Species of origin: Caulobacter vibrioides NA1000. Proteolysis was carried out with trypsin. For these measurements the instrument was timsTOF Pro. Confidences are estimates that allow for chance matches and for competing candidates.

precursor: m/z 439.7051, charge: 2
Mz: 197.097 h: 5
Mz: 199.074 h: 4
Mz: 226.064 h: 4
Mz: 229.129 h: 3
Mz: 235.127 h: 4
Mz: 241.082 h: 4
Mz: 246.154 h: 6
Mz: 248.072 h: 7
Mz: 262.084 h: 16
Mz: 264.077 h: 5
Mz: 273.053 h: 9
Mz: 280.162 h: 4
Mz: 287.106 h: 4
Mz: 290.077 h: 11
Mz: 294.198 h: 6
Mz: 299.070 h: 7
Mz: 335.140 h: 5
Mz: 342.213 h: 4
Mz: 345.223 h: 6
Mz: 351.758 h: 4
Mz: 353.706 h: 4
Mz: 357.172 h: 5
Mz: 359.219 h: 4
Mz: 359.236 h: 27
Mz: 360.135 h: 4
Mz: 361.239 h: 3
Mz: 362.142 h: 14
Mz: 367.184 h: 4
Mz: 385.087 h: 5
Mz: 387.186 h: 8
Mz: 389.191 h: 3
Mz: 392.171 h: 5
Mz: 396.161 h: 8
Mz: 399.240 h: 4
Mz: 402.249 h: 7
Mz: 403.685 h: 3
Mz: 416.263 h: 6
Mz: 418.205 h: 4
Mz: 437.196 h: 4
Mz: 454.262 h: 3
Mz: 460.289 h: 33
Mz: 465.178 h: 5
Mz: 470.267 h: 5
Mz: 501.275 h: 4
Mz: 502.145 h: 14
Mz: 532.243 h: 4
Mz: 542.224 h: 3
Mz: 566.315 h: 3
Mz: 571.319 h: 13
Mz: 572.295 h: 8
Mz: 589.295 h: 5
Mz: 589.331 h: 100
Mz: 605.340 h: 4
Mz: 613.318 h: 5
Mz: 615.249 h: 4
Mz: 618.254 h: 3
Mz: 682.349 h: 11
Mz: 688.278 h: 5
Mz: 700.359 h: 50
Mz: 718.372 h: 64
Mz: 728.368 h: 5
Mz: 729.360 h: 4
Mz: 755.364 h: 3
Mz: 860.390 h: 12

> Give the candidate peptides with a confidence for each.
C[Carbamidomethyl]EETLAR (0.99)

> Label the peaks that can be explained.
  589.33 y(5)
  718.37 y(6)
  700.36 y(6)-H2O
  460.29 y(4)
  359.24 y(3)
  262.08 a(2)
  571.32 y(5)-H2O
  290.08 b(2)
  572.30 y(5)-NH3
  246.15 y(2)
  342.21 y(3)-NH3
  615.25 b(5)-H2O
  229.13 y(2)-NH3